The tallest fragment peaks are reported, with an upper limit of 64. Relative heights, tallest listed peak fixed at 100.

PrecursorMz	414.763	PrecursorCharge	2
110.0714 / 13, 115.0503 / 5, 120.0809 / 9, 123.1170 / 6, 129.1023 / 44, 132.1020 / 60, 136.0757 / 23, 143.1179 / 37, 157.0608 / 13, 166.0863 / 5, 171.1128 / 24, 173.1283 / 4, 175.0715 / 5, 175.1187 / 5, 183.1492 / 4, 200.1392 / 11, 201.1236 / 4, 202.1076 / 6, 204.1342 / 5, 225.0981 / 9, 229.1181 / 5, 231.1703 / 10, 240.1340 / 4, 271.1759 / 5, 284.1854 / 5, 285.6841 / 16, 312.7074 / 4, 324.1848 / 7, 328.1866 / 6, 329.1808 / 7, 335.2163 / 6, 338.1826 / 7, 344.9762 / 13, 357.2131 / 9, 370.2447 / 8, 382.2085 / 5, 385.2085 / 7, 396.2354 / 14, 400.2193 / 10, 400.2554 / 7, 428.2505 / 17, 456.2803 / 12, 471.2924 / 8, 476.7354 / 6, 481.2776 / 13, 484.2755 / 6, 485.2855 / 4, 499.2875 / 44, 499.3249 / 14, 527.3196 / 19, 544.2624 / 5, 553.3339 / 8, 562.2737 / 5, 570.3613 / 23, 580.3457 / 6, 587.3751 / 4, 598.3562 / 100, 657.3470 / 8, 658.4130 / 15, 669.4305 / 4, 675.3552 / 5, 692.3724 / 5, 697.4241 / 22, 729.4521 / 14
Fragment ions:
* 132.1020 = y1+
* 231.1703 = y2+
* 587.3751 = y5+
* 658.4130 = y6+
* 729.4521 = y7+
* 171.1128 = b2+
* 370.2447 = b4+
* 499.2875 = b5+
* 598.3562 = b6+
* 697.4241 = b7+
* 481.2776 = b5-H2O+
* 580.3457 = b6-H2O+
* 143.1179 = a2+
* 471.2924 = a5+
* 570.3613 = a6+
* 669.4305 = a7+
* 200.1392 = int. AK
* 201.1236 = int. EV-CO
* 229.1181 = int. EV
* 271.1759 = int. AAK
* 328.1866 = int. EVV
* 329.1808 = int. AKE
* 357.2131 = int. KEV
* 400.2193 = int. AAKE
* 428.2505 = int. AKEV
* 456.2803 = int. KEVV
Candidate peptides:
#1 VAAKEVVL - confident
Mods: none; Monoisotopic mass: 827.5117 Da; Matched intensity: 59%; Bond coverage: 7 of 7; Observed mass: 827.511 Da

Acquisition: The sample was obtained from Homo sapiens. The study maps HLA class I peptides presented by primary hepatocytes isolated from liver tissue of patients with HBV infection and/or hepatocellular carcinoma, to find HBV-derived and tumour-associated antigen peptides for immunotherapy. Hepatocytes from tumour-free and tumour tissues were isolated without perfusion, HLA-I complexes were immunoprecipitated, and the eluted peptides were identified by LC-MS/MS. Sample preparation did not include digestion with a protease. These are HCD spectra acquired on Orbitrap Fusion Lumos.